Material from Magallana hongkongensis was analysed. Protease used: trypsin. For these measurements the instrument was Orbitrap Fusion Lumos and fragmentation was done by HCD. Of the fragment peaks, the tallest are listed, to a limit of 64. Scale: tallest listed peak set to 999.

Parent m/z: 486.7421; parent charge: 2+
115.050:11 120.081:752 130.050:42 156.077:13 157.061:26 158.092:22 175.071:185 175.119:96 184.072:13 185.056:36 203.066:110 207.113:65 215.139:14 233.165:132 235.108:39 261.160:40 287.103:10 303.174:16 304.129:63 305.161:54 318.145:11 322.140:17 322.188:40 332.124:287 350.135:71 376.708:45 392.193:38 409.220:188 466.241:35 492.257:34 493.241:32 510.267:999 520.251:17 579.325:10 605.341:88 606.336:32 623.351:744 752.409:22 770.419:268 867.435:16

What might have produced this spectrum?
  DSFLTSFR, probability 99%

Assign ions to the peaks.
175.119 y1
322.188 y2
409.220 y3
510.267 y4
623.351 y5
770.419 y6
203.066 b2
350.135 b3
158.092 y1-NH3
305.161 y2-NH3
392.193 y3-NH3
492.257 y4-H2O
493.241 y4-NH3
605.341 y5-H2O
303.174 y5-H2O++
752.409 y6-H2O
376.708 y6-H2O++
185.056 b2-H2O
332.124 b3-H2O
175.071 a2
322.140 a3
207.113 int(SF-CO)
215.139 int(LT)
233.165 int(FL-CO)
235.108 int(SF)
261.160 int(FL)
120.081 Imm-F

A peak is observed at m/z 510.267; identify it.
The ion y4 accounts for m/z 510.267: the last 4 residues (TSFR), charge 1+.

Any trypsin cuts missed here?
It has none.

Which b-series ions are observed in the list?
b2 and b3.

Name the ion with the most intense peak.
That peak, m/z 510.267, is y4: the last 4 residues (TSFR), charge 1+.